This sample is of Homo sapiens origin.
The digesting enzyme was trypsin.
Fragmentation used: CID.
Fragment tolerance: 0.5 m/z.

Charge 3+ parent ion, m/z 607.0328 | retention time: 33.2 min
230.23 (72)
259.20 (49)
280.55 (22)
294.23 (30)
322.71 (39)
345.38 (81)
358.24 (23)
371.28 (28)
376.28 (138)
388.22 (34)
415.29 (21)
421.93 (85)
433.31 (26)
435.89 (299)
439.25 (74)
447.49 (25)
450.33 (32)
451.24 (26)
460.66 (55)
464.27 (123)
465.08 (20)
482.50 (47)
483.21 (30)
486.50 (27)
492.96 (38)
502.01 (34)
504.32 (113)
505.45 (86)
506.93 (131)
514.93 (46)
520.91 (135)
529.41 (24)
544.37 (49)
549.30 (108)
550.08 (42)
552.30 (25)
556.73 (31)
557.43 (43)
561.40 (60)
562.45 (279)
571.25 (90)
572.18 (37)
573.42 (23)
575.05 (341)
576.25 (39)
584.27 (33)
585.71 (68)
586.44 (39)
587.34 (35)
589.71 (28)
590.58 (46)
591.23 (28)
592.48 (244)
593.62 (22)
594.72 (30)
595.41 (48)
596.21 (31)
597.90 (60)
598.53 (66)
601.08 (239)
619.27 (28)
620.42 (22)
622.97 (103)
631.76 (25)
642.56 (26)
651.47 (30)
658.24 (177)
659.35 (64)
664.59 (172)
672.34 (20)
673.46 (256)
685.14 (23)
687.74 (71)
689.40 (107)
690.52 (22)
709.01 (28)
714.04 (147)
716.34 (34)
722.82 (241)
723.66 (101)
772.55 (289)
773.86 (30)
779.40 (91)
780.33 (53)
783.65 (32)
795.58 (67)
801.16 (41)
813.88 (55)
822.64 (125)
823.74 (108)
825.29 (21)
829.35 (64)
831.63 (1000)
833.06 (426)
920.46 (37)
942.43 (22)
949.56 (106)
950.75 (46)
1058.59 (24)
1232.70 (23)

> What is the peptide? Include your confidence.
1. (tmt)-K(tmt)GPEGLGFTVVTR: very strong, 99%

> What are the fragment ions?
435.89 b4^2+
464.27 b5^2+
520.91 b6^2+
549.30 b7^2+
575.05 y5
601.08 parent-H2O^3+
622.97 b8^2+
664.59 b9-H2O^2+
673.46 b9^2+
714.04 b10-H2O^2+
722.82 b10^2+
772.55 b11^2+
779.40 y7
780.33 y7 isotope
949.56 y9
950.75 y9 isotope
1232.70 y12

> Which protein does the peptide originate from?
Partitioning defective 3 homolog B (PARD3B, Q8TEW8), residues 388 to 400.

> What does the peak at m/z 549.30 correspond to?
The ion b7^2+ accounts for m/z 549.30: the first 7 residues (KGPEGLG), charge 2+.

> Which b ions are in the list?
b4, b5, b6, b7, b8, b9, b10 and b11.